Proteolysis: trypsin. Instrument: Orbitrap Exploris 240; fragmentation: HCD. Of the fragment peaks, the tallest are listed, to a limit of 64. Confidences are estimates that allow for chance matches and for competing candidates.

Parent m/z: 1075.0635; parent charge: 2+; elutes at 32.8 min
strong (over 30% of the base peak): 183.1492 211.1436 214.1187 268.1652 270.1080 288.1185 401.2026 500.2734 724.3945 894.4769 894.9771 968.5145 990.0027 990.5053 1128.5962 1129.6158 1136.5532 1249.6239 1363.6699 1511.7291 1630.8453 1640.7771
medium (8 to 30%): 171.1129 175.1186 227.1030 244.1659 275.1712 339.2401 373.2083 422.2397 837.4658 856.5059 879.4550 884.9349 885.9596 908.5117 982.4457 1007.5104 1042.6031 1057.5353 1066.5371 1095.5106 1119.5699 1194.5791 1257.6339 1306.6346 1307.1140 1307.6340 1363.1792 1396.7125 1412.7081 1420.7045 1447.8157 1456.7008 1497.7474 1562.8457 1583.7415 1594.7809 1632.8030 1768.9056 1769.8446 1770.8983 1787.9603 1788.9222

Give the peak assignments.
275.1712 y3, 422.2397 y4, 879.4550 y8, 1007.5104 y9, 1136.5532 y10, 1249.6239 y11, 1396.7125 y12, 1511.7291 y13, 1640.7771 y14, 884.9349 y15++, 990.0027 y17++, 171.1129 b2, 268.1652 b3, 990.5053 y9-NH3, 1066.5371 p-NH3++, 339.2401 internal PIK

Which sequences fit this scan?
* GLPIKEDFLEQSEQLFGAK (prob. 99%)

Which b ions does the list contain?
b2 and b3.

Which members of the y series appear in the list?
y3, y4, y8, y9, y10, y11, y12, y13, y14, y15 and y17.

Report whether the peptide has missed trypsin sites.
The count is 1, after K5.

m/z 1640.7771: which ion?
It is y14 at m/z 1640.7771: the last 14 residues (EDFLEQSEQLFGAK), charge 1+.